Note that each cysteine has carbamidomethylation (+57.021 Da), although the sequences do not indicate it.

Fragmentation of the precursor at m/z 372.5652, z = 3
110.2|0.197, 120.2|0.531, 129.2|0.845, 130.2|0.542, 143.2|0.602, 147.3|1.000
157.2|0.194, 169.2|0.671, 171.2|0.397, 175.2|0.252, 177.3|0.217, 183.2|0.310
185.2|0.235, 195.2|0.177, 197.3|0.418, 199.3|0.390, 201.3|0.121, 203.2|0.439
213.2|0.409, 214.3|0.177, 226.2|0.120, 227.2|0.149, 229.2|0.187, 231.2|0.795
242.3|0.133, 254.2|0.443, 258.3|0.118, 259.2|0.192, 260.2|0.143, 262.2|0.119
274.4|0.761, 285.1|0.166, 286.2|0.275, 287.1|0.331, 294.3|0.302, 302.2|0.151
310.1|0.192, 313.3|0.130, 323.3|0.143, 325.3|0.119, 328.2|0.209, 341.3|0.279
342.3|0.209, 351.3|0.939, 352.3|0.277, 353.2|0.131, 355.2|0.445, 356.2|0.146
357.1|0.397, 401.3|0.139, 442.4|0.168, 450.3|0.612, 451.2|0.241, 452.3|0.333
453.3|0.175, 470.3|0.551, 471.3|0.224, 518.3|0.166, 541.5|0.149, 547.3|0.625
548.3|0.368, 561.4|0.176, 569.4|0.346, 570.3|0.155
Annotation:
y1 147.3
y2 294.3
y3 351.3
y4 450.3
y5 547.3
y5++ 274.4
b2 242.3
b3 341.3
b3++ 171.2
b4 470.3
b5 569.4
imm. F 120.2
y3 isotope 352.3
y4 isotope 451.2
b4 isotope 471.3
b5 isotope 570.3
Candidate: KLVEVPVGFK
Match probability: 99%
Monoisotopic mass: 1114.6750 Da; Share of listed intensity explained: 36%; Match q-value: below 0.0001

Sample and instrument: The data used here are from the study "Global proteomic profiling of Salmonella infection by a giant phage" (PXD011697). Species: Salmonella phage SPN3US. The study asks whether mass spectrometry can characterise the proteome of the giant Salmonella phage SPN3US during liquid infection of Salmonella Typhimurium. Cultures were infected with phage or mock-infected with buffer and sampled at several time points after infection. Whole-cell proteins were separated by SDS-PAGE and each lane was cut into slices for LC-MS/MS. Experimental condition: material: cells; medium: M9CA medium with glucose. Peptides were generated by digestion with trypsin. Recorded on Orbitrap Fusion Lumos. Fragment tolerance: 0.5 m/z.